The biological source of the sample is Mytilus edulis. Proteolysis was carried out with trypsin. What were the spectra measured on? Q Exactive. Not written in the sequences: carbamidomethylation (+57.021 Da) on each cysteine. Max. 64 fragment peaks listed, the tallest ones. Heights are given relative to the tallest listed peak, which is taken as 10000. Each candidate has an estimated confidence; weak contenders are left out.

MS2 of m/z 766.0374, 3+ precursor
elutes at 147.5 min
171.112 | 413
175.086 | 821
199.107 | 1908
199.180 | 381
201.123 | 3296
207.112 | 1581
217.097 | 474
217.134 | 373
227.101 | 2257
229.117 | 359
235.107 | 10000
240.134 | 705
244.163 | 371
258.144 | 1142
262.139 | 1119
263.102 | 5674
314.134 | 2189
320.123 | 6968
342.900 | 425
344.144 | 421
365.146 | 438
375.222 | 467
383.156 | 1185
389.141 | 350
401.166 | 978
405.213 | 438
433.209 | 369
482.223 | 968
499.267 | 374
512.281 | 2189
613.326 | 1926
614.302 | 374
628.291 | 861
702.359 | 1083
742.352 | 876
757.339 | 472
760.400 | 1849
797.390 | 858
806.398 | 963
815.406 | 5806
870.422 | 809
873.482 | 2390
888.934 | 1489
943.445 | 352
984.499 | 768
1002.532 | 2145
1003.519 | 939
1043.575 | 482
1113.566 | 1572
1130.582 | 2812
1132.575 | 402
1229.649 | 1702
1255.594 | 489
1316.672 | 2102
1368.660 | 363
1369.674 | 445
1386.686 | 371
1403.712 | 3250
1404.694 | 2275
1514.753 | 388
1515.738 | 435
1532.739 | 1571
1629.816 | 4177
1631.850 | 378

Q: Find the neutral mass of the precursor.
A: Multiplying (m/z − 1.00728) by 3 gives a neutral mass of 2295.090 Da.

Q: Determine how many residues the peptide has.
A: 20 residues.

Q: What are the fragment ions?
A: y2 +DK at 262.14, y3 +I at 375.22, y4 +H at 512.28, y5 +T at 613.33, y6 +F at 760.40, y7 +L at 873.48, y8 +E at 1002.53, y9 +Q at 1130.58, y10 +V at 1229.65, y11 +S at 1316.67, y12 +S at 1403.71, y12²⁺ at 702.36, y13 +E at 1532.74, y14 +P at 1629.82, y14²⁺ at 815.41, y15²⁺ +F at 888.93, b2 +DF at 263.10, b3 +G at 320.12, b4 +L at 433.21, y9-NH3 at 1113.57, y12-NH3 at 1386.69, y13-H2O at 1514.75, y13-NH3 at 1515.74, y14-H2O²⁺ at 806.40, a2 at 235.11, a4 at 405.21, int(GL) at 171.11, int(PE-CO) at 199.11, int(LS) at 201.12, int(PE) at 227.10, int(ID) at 229.12, int(GLS-H2O) at 240.13, int(GLS) at 258.14, int(PES) at 314.13, int(PESS) at 401.17, int(LFTH) at 499.27, int(PESSVQ) at 628.29

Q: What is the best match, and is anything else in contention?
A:
  DFGLSFPESSVQELFTHIDK - 90%

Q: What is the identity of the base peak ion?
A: Peak m/z 235.107 -> a2: the first 2 residues (DF), charge 1+, minus CO.

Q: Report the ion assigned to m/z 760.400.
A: m/z 760.400 represents y6, namely the last 6 residues (FTHIDK), charge 1+.

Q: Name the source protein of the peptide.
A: Crustacean calcium-binding protein 23,Calcyphosin,Calcyphosin-like protein (MEDL_16816, A0A8S3RAP9), residues 49 to 68.